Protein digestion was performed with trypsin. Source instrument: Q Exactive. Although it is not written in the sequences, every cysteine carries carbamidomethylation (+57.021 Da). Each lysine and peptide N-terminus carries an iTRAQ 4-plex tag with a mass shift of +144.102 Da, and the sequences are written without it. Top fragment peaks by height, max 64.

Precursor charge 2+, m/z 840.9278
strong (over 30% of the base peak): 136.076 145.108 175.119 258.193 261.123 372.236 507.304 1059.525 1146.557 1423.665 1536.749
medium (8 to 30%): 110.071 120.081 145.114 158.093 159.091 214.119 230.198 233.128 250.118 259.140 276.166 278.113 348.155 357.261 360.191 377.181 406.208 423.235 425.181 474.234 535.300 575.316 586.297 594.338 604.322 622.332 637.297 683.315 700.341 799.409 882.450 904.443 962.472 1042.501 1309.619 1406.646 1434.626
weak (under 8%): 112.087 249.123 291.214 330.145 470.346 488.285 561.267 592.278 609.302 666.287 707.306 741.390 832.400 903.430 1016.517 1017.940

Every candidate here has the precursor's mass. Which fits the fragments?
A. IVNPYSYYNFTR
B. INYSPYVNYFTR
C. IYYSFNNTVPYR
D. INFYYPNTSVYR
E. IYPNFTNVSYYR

Answer: B (INYSPYVNYFTR).

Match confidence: confident, 99%
Peak annotations:
175.119  y1
276.166  y2
423.235  y3
586.297  y4
700.341  y5
799.409  y6
962.472  y7
1059.525  y8
1146.557  y9
1309.619  y10
1423.665  y11
258.193  b1
372.236  b2
535.300  b3
622.332  b4
882.450  b6
158.093  y1-NH3
259.140  y2-NH3
406.208  y3-NH3
683.315  y5-NH3
1042.501  y8-NH3
1406.646  y11-NH3
604.322  b4-H2O
230.198  a1
507.304  a3
594.338  a4
214.119  VN internal
233.128  PY-CO internal
249.123  FT internal
250.118  NY-CO internal
261.123  PY internal
278.113  NY internal
330.145  YSP-H2O internal
348.155  YSP internal
360.191  PYV internal
377.181  YVN internal
425.181  NYF internal
474.234  PYVN internal
637.297  PYVNY internal
112.087  immonium R-NH3
120.081  immonium F
136.076  immonium Y
145.108  tag ion